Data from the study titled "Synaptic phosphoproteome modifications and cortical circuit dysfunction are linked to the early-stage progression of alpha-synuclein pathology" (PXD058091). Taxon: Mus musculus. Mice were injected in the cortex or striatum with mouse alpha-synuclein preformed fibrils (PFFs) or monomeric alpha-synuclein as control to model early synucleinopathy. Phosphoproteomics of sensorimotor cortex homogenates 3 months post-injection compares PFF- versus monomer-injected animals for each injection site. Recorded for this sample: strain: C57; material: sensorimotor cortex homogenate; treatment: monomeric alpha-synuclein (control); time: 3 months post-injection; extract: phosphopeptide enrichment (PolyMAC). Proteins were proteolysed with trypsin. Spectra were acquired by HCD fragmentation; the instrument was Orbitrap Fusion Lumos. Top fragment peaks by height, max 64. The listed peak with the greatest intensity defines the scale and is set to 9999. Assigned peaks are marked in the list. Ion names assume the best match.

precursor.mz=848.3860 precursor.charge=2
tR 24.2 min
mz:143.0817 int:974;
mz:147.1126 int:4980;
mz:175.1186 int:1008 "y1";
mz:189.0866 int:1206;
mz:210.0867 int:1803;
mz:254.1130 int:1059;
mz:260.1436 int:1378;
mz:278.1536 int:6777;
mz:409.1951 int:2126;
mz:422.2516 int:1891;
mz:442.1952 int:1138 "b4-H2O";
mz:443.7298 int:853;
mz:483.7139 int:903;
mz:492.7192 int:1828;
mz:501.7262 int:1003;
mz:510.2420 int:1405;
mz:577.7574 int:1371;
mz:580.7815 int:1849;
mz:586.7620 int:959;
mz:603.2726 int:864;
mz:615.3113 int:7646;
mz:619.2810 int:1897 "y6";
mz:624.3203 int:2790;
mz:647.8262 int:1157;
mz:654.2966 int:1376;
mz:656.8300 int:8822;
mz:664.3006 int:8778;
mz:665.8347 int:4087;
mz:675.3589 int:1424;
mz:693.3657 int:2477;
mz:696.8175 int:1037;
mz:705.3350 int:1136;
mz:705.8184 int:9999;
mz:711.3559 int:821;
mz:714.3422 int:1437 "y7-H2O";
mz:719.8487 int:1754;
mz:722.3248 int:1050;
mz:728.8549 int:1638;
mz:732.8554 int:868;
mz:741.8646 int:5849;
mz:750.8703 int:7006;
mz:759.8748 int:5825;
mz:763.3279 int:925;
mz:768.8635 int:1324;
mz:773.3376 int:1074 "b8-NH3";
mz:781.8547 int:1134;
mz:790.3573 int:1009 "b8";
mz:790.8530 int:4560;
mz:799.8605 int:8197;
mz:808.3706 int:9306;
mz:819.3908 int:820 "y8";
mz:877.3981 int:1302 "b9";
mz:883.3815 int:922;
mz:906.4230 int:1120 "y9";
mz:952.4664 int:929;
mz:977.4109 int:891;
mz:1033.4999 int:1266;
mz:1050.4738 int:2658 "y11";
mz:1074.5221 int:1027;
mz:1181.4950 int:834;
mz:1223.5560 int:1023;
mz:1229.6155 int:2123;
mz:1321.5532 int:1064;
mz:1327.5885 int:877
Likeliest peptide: SDKESVGSSSLGNEGSR, probability 40%; other, probability 60%
Measured neutral mass: 1694.757 Da